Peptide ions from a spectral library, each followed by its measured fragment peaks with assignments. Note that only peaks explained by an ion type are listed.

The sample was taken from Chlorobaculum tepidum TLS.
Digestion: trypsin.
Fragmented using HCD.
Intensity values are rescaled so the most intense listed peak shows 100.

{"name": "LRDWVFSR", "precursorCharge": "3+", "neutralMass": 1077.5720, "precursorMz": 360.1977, "data": [[207.113, 8, "internal-FS-28"], [235.108, 5, "internal-FS"], [245.124, 24, "y2-17"], [253.166, 25, "b2-17"], [262.151, 35, "y2"], [270.192, 10, "b2"], [368.192, 7, "b3-17"], [385.220, 83, "b3"], [391.209, 7, "y3-18"], [392.191, 7, "y3-17"], [409.219, 100, "y3"], [458.216, 6, "internal-RDW"], [508.286, 9, "y4"], [543.304, 33, "a4"], [571.299, 29, "b4"], [642.373, 14, "a5"], [670.369, 4, "b5"]]}
Assignment confidence: 99%